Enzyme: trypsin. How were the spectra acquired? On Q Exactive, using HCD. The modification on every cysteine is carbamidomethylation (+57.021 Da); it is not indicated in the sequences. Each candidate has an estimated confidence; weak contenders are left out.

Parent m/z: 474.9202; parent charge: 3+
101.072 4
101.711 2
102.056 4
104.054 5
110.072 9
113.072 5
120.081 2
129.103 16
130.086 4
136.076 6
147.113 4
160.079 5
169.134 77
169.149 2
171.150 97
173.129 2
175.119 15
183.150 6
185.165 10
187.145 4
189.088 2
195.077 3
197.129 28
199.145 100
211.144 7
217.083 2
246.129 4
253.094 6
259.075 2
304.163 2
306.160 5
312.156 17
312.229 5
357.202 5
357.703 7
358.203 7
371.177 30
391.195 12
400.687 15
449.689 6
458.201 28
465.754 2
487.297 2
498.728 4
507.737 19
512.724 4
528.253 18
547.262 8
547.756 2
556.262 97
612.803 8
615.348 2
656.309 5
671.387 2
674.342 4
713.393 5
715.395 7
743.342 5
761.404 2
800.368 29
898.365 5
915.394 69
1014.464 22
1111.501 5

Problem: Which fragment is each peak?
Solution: 101.072 immonium Q, 102.056 immonium E, 110.072 immonium H, 169.134 PV-28 internal, 171.150 a2, 175.119 y1, 183.150 IP-28 internal, 189.088 SE-28 internal, 197.129 PV internal, 199.145 b2, 211.144 IP internal, 217.083 SE internal, 304.163 y2, 312.156 PVD internal, 312.229 b3, 371.177 y10(3+), 391.195 y3, 400.687 y7(2+), 449.689 y8-17(2+), 458.201 y8(2+), 498.728 y9-18(2+), 507.737 y9(2+), 528.253 y4, 547.262 y10-18(2+), 556.262 y10(2+), 612.803 y11(2+), 656.309 y5, 743.342 y6, 800.368 y7, 898.365 y8-17, 915.394 y8, 1014.464 y9

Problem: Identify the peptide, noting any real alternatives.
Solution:
1) VVIPVDGSQHSER: secure, 99%